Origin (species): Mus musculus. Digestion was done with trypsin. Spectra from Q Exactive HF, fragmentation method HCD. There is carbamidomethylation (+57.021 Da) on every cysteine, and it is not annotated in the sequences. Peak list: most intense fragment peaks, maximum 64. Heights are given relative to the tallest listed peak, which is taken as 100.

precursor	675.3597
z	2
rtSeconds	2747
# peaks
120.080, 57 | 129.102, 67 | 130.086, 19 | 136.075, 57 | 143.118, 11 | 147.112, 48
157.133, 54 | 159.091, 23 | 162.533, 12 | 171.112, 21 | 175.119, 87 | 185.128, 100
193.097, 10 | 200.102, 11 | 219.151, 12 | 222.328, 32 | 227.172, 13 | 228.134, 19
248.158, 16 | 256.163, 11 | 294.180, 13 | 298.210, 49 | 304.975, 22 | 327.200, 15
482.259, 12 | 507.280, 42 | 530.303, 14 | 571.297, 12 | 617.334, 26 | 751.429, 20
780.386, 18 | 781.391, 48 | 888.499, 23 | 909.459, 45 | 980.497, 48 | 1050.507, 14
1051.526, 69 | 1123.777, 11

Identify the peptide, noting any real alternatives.
VAGYAHGLVFSTK (99%)

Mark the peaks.
mz,ion
129.102,y1-H2O
136.075,Y immonium
120.080,F immonium
147.112,y1
888.499,y8
171.112,b2
751.429,y7
228.134,b3
130.086,y1-NH3
248.158,y2
482.259,y4
143.118,a2

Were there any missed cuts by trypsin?
There are none.

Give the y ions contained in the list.
y1, y2, y4, y7 and y8.

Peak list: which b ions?
b2 and b3.